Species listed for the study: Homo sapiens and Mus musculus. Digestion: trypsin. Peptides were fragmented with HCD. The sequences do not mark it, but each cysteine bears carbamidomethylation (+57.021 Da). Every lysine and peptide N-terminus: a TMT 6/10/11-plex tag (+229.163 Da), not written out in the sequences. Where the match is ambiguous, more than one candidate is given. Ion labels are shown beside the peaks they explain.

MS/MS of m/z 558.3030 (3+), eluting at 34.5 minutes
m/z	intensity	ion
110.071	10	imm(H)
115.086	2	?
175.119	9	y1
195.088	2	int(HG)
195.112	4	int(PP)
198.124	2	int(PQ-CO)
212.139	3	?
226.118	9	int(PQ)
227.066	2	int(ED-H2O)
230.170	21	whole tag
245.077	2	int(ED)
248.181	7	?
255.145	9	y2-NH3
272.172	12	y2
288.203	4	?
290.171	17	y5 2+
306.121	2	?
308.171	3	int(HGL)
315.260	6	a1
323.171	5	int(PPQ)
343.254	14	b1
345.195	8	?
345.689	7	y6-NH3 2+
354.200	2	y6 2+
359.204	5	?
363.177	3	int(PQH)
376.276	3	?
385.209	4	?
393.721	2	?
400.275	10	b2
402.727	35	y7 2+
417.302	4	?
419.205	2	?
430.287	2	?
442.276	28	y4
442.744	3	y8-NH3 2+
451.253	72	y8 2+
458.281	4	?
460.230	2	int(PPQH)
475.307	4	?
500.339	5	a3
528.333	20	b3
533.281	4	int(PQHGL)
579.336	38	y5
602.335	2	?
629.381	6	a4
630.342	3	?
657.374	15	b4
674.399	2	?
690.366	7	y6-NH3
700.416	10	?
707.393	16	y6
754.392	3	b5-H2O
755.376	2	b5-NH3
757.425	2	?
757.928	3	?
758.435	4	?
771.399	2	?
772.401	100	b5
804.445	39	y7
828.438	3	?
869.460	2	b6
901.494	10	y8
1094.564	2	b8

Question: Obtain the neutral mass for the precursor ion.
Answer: The expression (m/z − 1.00728) × 3 evaluates to 1671.887 Da.

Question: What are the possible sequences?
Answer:
* LGQEDPPQHGLPR 99%

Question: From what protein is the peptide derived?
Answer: Fatty acid synthase (Fasn, P19096, Mus musculus), residues 1163 to 1175.

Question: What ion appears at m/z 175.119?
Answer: That's y1 at m/z 175.119, in other words the last residue (R), charge 1+.

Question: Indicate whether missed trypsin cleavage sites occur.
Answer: There are none.